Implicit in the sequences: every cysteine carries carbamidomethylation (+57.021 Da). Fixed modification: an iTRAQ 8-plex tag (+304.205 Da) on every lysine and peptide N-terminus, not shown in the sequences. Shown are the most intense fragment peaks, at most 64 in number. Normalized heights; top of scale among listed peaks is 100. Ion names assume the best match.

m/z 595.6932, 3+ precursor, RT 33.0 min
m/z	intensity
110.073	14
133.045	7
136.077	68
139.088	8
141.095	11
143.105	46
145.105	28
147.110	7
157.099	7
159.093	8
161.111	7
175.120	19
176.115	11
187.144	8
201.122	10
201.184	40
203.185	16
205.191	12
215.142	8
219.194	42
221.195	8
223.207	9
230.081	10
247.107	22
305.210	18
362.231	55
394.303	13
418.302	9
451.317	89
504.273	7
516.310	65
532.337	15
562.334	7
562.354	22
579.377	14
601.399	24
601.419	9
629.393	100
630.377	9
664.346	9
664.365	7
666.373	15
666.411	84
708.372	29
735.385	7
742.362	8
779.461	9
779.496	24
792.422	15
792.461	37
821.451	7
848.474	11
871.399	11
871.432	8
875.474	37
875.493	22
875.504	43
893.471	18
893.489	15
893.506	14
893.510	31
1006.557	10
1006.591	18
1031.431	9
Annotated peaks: b_4 at 629.39 | y_1 at 451.32 | y_3 at 666.41 | Imm-Y at 136.08 | b_3 at 516.31 | b_1 at 362.23 | b_5 at 792.46 | y_4 at 779.50 | a_4 at 601.40 | y_2-NH3 at 562.35 | b_6-H2O at 875.49 | b_7 at 1006.59 | b_6 at 893.51 | y_2 at 579.38 | internal LS at 201.12
Leading candidate: GPGIYTLLSQK (confidence 99%)
Molecular formula: C68[13C]14H137N19[15N]2O22
Calculated monoisotopic mass: 1784.0657 Da
Matched intensity: 47%
Bonds covered: 9 of 10
Neutral mass: 1784.058 Da
Stretches of unproven order: P2-G3

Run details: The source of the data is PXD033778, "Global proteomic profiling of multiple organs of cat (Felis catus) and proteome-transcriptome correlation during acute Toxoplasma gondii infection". The sample was taken from Felis catus. Experimental condition: time: 7 days post-infection. Digestion of the proteins employed trypsin. The experiment used TripleTOF 5600 as its mass spectrometer.